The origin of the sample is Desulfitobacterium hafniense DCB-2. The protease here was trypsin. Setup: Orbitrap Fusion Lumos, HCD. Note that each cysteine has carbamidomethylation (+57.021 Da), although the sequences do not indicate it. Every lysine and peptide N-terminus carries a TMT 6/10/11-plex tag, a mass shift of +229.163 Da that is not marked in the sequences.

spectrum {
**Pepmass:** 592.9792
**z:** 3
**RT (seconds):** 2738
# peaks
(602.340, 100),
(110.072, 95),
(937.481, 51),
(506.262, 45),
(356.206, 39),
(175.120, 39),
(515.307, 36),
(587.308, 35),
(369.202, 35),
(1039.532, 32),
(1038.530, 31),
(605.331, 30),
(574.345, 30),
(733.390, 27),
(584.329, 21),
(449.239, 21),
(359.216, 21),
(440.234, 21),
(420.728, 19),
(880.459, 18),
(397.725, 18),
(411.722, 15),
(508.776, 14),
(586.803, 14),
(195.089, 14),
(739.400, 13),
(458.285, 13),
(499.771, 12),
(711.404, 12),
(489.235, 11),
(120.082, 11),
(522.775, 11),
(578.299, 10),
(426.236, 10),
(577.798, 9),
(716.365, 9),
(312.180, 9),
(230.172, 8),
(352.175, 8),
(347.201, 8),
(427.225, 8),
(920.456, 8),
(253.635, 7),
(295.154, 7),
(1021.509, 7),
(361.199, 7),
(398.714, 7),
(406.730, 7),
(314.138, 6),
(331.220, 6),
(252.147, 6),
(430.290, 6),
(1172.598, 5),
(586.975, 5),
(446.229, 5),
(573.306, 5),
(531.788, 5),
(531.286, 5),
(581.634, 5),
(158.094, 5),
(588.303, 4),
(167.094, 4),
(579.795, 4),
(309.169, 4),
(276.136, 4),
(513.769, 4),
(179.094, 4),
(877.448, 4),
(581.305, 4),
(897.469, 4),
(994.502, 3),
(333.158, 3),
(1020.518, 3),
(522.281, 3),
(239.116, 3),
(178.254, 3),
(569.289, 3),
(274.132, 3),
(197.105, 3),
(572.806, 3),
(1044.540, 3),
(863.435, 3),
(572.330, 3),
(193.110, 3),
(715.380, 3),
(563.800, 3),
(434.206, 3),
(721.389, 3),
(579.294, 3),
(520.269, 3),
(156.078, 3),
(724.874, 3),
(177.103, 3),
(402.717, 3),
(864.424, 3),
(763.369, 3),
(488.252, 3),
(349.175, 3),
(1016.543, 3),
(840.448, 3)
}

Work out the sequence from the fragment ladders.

Precursor m/z 592.9792 at 3+ works out to 1775.916 Da neutral mass.

From a start of water plus a proton (19.018), the y ions read from the C-terminal end:
y1 175.120: +156.102 = R
y2 312.180: +137.060 = H
y3 369.202: +57.022 = G
y4 506.262: +137.060 = H
y5 605.331: +99.069 = V
y6 733.390: +128.059 = Q
y7 880.459: +147.069 = F
y8 937.481: +57.022 = G
y9 1038.530: +101.049 = T
From the last y ion up to MH+: 738.39 = a stretch that the mass alone does not identify

b ladder, starting at 1.007 for a proton, read from the N-terminus:
b1 359.216: +358.209 = E with the terminal +229.16
b2 458.285: +99.069 = V
b3 515.307: +57.022 = G
b4 602.340: +87.033 = S
b5 739.400: +137.060 = H
b6 840.448: +101.048 = T
b7 897.469: +57.021 = G
b8 1044.540: +147.071 = F
b9 1172.598: +128.058 = Q

Assigned peptide EVGSHTGFQVHGHR, theoretical mass 1775.902 Da.

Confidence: very high
Peak assignments:
  110.072 imm H
  120.082 imm F
  158.094 y1-NH3
  167.094 int. HG-CO
  175.120 y1
  195.089 int. HG
  230.172 cleaved tag
  239.116 int. HT
  253.635 y4^2
  276.136 int. FQ
  295.154 y2-NH3
  312.180 y2
  331.220 a1
  333.158 int. GFQ
  352.175 y3-NH3
  359.216 b1
  361.199 b5-H2O^2
  369.202 y3
  411.722 b6-H2O^2
  420.728 b6^2
  430.290 a2
  434.206 int. TGFQ
  440.234 b7-H2O^2
  449.239 b7^2
  458.285 b2
  488.252 y4-H2O
  489.235 y4-NH3
  506.262 y4
  513.769 b8-H2O^2
  515.307 b3
  522.775 b8^2
  574.345 a4
  577.798 b9-H2O^2
  578.299 b9-H2O^2 13C
  579.294 y10-H2O^2
  579.795 y10-H2O^2 13C
  584.329 b4-H2O
  586.803 b9^2
  586.975 parent-H2O^3
  587.308 parent-NH3^3
  588.303 y10^2
  602.340 b4
  605.331 y5
  711.404 a5
  716.365 y6-NH3
  721.389 b5-H2O
  733.390 y6
  739.400 b5
  840.448 b6
  863.435 y7-NH3
  880.459 y7
  897.469 b7
  920.456 y8-NH3
  937.481 y8
  1016.543 a8
  1020.518 y9-H2O
  1021.509 y9-NH3
  1038.530 y9
  1039.532 y9 13C
  1044.540 b8
  1172.598 b9